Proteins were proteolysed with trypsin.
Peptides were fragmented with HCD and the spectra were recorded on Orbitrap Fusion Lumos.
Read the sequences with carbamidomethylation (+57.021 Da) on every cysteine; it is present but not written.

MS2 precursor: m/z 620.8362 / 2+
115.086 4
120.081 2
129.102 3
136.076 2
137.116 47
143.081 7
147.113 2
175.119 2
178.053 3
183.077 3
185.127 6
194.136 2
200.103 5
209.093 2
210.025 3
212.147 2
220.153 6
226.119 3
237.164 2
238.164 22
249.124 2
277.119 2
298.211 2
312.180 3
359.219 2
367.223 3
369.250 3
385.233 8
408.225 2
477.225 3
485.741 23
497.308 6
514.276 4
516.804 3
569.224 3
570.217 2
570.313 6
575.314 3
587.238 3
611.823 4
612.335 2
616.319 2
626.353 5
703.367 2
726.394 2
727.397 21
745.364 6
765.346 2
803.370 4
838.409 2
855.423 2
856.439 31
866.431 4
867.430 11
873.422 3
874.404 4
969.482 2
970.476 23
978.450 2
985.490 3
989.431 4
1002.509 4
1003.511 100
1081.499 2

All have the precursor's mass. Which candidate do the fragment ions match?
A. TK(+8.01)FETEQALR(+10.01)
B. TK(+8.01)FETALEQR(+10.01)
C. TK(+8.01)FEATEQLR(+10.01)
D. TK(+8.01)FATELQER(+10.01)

The answer is A. How many b and y ions does each candidate match? 12 for A, 9 for B, 9 for C and 6 for D.

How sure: 99%
Assigned peaks: 185.127 = y1, 298.211 = y2, 369.250 = y3, 497.308 = y4, 626.353 = y5, 727.397 = y6, 856.439 = y7, 1003.511 = y8, 570.313 = y9++, 238.164 = b2, 385.233 = b3, 514.276 = b4, 985.490 = y8-H2O, 220.153 = b2-H2O, 367.223 = b3-H2O, 200.103 = internal-QA, 249.124 = internal-FE-CO, 277.119 = internal-FE, 120.081 = immonium F